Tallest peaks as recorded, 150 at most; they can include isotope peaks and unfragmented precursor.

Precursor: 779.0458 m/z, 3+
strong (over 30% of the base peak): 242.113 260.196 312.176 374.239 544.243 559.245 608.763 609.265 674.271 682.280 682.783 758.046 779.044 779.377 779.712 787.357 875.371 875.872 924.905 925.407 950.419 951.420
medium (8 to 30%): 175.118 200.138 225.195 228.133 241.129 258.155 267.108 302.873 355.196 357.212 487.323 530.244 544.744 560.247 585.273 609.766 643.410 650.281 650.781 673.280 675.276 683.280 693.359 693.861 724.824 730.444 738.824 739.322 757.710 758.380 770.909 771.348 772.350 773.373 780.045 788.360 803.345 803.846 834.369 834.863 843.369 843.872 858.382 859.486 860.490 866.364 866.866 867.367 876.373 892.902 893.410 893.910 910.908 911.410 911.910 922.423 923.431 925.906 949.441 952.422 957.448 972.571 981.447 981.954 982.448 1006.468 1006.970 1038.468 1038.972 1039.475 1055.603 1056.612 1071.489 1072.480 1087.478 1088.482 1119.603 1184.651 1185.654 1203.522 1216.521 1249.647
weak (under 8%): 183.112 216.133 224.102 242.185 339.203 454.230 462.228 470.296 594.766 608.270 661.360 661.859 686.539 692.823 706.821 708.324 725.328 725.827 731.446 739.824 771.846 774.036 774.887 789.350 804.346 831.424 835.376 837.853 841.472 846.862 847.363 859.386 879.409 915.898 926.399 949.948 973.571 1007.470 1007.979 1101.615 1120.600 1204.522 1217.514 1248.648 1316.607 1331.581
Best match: TREGN(deam)DLYHEM(ox)IESGVINLK
Reliability: almost certain, 98%
Modifications: deamidation on N5 and oxidation on M11
Chemical formula: C99H159N27O36S
Precursor mass error: -0.3 ppm
Intensity explained: 74%
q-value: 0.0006
Order not fixed by the main ion series: T1-R2, E3-N5, L19-K20
Assignments: 950.419 b8, 559.245 b5, 779.712 parent^3 13C2, 682.280 b11^2, 925.407 b16^2 13C, 674.271 b6, 779.377 parent^3 13C, 608.763 b10^2, 875.371 b15^2, 374.239 y3, 875.872 b15^2 13C, 779.044 parent^3, 924.905 b16^2, 951.420 b8 13C, 260.196 y2, 758.046 parent-CH4SO^3 13C, 682.783 b11^2 13C, 544.243 b9^2, 787.357 b7, 609.265 b10^2 13C, 859.486 y8, 803.345 b13^2, 487.323 y4, 730.444 y7, 803.846 b13^2 13C, 922.423 a8, 866.866 b15-H2O^2 13C, 866.364 b15-H2O^2, 876.373 b15^2 13C2, 1055.603 y10-CH4SO, 757.710 parent-CH4SO^3, 357.212 y3-NH3, 1087.478 b9, 738.824 b12^2, 925.906 b16^2 13C2, 693.861 y12^2 13C, 683.280 b11^2 13C2, 758.380 parent-CH4SO^3 13C2, 1184.651 y11-CH4SO, 228.133 IN internal, 972.571 y9, 739.322 b12^2 13C, 241.129 b2-NH3, 200.138 IN-CO internal, 675.276 b6 13C, 560.247 b5 13C, 923.431 a8 13C, 1038.468 b18^2, 1038.972 b18^2 13C, 867.367 b15-H2O^2 13C2, 544.744 b9^2 13C, 780.045 parent^3 13C3, 1119.603 y10, 981.447 b17^2, 693.359 y12^2, 952.422 b8 13C2, 1056.612 y10-CH4SO 13C, 860.490 y8 13C, 981.954 b17^2 13C, 1088.482 b9 13C, 1185.654 y11-CH4SO 13C, 1216.521 b10, 609.766 b10^2 13C2, 982.448 b17^2 13C2, 1249.647 y11 13C, 773.373 parent-NH3^3, 643.410 y6, 267.108 HE internal, 788.360 b7 13C, 1039.475 b18^2 13C2, 673.280 b11-H2O^2, 258.155 b2, 1120.600 y10 13C, 1248.648 y11, 804.346 b13^2 13C2, 661.859 y12-CH4SO^2 13C, 661.360 y12-CH4SO^2, 846.862 b14^2, 973.571 y9 13C, 731.446 y7 13C, 739.824 b12^2 13C2, 831.424 y14^2, 242.185 y2-H2O, 837.853 b14-H2O^2, 470.296 y4-NH3, 841.472 y8-H2O, 1217.514 b10 13C, 774.887 y13^2, 847.363 b14^2 13C, 915.898 b16-H2O^2

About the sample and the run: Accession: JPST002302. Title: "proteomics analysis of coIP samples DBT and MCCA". Origin (species): Mus musculus. Sample details: treatment: anti-DBT antibody pull-down. Protein digestion was performed with trypsin. Recorded with HCD fragmentation (instrument: Q Exactive).